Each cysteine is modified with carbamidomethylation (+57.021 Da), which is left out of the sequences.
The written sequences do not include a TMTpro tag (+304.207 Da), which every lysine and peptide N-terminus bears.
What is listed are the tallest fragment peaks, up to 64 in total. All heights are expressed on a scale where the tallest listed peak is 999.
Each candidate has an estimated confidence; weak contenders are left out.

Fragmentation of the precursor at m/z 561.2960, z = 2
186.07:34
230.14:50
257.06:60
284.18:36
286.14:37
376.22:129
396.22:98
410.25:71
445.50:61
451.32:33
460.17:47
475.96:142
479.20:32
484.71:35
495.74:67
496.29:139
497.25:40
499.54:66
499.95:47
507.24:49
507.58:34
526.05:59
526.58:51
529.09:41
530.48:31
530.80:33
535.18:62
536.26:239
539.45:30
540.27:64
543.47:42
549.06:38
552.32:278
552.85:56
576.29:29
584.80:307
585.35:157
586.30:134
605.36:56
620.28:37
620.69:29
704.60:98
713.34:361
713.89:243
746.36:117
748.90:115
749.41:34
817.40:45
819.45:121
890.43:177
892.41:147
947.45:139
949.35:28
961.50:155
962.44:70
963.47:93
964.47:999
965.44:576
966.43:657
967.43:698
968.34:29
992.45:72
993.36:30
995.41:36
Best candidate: ACPWAGR
Posterior probability: 0.90
Theoretical neutral mass: 1120.5772 Da | Backbone bonds with an ion: 5 of 6 | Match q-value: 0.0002 | From protein: Glutathione S-transferase domain protein (KY5_7804c, A0A291QMN9) | Position in protein: 52-58
Annotated peaks:
586.30 → y5
746.36 → y6
376.22 → b1
536.26 → b2
819.45 → b4
890.43 → b5
947.45 → b6
286.14 → y3-NH3
605.36 → a3
552.32 → p-H2O++

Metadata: The sample derives from Streptomyces formicae. The sample: material: whole-cell biomass; medium: SFM agar; time: 5 days growth. enzyme=trypsin. Acquisition: CID on Orbitrap Eclipse. Fragment masses are of low resolution, good to about 0.5 m/z.